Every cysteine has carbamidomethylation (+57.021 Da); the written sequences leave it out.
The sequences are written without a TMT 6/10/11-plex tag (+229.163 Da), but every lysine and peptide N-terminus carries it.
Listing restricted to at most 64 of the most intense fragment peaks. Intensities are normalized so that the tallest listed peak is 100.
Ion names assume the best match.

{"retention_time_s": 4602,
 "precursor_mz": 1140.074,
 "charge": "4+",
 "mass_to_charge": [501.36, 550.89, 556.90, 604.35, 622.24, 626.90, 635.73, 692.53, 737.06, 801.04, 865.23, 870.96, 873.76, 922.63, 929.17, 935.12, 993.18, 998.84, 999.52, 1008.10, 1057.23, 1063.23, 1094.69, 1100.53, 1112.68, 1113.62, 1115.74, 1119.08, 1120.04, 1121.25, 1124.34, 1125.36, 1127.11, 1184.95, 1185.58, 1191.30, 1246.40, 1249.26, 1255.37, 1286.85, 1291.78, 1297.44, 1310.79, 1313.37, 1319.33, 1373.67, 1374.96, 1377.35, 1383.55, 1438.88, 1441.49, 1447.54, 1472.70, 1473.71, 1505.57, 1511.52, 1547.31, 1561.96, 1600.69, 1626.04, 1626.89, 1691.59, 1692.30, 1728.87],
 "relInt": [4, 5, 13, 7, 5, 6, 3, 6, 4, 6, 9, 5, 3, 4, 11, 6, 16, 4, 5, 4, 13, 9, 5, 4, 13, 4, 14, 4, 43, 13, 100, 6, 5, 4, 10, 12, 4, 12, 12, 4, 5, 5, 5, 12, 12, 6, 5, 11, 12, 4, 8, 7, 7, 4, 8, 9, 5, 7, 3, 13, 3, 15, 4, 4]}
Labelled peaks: 501.36 = b6²⁺; 550.89 = b7²⁺; 604.35 = y3; 737.06 = b11²⁺; 801.04 = b12²⁺; 865.23 = b13²⁺; 929.17 = b14²⁺; 993.18 = b15²⁺; 1057.23 = b16²⁺; 1100.53 = b7; 1185.58 = b18²⁺; 1249.26 = b19²⁺; 1313.37 = b20²⁺; 1377.35 = b21²⁺; 1383.55 = b10-H2O; 1441.49 = b22²⁺; 1472.70 = b11; 1473.71 = b11 isotope; 1561.96 = b24²⁺; 1600.69 = b12; 1626.04 = b25²⁺; 1691.59 = b26²⁺; 1728.87 = b13
Likeliest peptide: TQHEEFVTSLAQQQQQQQQQQQQLQMPQM(ox)EAEVK (tentative, 55%); else TQHEEFVTSLAQQQQQQQQQQQQLQM(ox)PQMEAEVK (tentative, 40%)
Species: Homo sapiens

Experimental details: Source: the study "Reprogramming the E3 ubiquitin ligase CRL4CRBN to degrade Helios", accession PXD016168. The sample derives from Homo sapiens. The sample: run type: fraction series; strain: Jurkat; material: cells; health: T-cell acute lymphoblastic leukemia cell line; time: 4 hours; tmt channels: vehicle (DMSO) x3, ALV1 1 µM, ALV2 1 µM; fraction: 4. The enzyme used for digestion was trypsin. MS2 spectra: CID, acquired on Orbitrap Fusion Lumos. The fragment scans are low resolution (about ±0.5 m/z).